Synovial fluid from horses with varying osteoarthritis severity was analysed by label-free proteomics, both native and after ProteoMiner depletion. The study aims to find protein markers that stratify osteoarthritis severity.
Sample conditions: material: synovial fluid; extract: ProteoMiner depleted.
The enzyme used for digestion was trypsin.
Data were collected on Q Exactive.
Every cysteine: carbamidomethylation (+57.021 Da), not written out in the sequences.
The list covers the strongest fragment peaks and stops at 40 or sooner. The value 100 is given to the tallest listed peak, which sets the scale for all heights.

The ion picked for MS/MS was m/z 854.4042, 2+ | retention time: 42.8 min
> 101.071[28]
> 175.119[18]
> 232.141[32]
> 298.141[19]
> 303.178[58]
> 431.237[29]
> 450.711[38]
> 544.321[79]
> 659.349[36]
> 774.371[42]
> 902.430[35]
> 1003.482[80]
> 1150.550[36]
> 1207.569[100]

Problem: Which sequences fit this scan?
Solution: LSDGQGFTQDDLQAGR
Probability: 0.99

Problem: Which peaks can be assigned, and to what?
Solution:
ion	m/z
immonium Q	101.071
y1	175.119
y2	232.141
b3-H2O	298.141
y3	303.178
y4	431.237
y5	544.321
y6	659.349
y7	774.371
y8	902.430
y9	1003.482
y10	1150.550
y11	1207.569

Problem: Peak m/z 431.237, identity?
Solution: The ion at m/z 431.237 is y4, corresponding to the last 4 residues (QAGR), charge 1+.

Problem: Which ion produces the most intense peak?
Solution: The peak at m/z 1207.569 belongs to y11, i.e. the last 11 residues (GFTQDDLQAGR), charge 1+.

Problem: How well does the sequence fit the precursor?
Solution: Since the calculated m/z is 854.4003, the error works out to +4.6 ppm.

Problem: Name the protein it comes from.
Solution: Chondroitin sulfate proteoglycan 4 (CSPG4, F6T201), residues 846 to 861.